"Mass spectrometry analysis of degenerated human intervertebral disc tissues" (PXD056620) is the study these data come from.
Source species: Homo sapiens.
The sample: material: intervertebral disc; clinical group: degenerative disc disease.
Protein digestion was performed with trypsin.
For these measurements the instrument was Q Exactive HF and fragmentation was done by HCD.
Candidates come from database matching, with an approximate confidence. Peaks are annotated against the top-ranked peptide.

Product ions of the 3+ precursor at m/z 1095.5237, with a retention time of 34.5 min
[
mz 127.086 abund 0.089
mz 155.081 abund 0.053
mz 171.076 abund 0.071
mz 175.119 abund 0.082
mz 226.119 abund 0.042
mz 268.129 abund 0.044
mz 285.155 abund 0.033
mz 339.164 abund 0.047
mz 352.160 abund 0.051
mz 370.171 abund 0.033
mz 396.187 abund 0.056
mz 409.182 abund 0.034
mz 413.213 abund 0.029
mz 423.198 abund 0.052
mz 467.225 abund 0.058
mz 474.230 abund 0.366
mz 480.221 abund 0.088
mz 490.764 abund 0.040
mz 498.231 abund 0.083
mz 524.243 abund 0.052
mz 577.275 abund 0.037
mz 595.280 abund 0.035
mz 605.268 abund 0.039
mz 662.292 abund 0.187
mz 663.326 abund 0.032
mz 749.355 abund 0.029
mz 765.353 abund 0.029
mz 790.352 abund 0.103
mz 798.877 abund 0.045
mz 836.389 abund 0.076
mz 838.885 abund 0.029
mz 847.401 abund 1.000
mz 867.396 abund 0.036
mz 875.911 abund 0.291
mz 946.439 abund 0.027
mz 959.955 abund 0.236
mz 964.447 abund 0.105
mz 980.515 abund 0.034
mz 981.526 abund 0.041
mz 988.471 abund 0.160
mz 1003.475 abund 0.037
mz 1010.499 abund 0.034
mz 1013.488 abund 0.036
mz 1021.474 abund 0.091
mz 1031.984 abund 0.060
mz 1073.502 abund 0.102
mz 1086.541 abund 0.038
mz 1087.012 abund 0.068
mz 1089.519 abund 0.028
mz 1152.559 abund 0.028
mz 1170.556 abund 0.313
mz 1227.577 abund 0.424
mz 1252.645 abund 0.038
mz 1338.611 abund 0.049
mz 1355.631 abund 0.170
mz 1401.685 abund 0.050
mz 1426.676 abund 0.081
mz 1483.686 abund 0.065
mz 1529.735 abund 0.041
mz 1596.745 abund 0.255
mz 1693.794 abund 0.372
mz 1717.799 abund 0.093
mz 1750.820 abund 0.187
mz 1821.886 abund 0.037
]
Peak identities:
| m/z | ion |
|---|---|
| 175.119 | y1 +R |
| 474.230 | y4 +P(+15.99)GE |
| 605.268 | y5 +M |
| 662.292 | y6 +G |
| 790.352 | y7 +Q |
| 1073.502 | y10 +P(+15.99)GL |
| 1170.556 | y11 +P |
| 1227.577 | y12 +G |
| 1355.631 | y13 +Q |
| 1426.676 | y14 +A |
| 1483.686 | y15 +G |
| 1596.745 | y16 +P(+15.99) |
| 798.877 | y16²⁺ |
| 1693.794 | y17 +P |
| 847.401 | y17²⁺ |
| 1750.820 | y18 +G |
| 875.911 | y18²⁺ |
| 959.955 | y20²⁺ +PA |
| 988.471 | y21²⁺ +G |
| 1031.984 | y22²⁺ +S |
| 1152.559 | y11-H2O |
| 577.275 | y11-NH3²⁺ |
| 1338.611 | y13-NH3 |
| 838.885 | y17-NH3²⁺ |
| 867.396 | y18-NH3²⁺ |
| 1087.012 | y24-H2O²⁺ |
| 1089.519 | p-H2O³⁺ |
| 127.086 | internal PG-CO |
| 155.081 | internal PG |
| 171.076 | internal P(+15.99)G |
| 226.119 | internal GPA |
| 268.129 | internal GPP(+15.99) |
| 339.164 | internal AGPP(+15.99) |
| 370.171 | internal P(+15.99)GAQ |
| 396.187 | internal QGPP(+15.99) |
| 467.225 | internal PP(+15.99)GAQ |
| 524.243 | internal PP(+15.99)GAQG |
Rank 1: GLP(+15.99)GTPGTDGPKGASGPAGPP(+15.99)GAQGPP(+15.99)GLQGMP(+15.99)GER
Assignment confidence: long shot
Other contenders: GLPGTP(+15.99)GTDGPKGASGPAGPP(+15.99)GAQGPP(+15.99)GLQGMP(+15.99)GER (long shot)
Too few site-determining ions to place the modification firmly.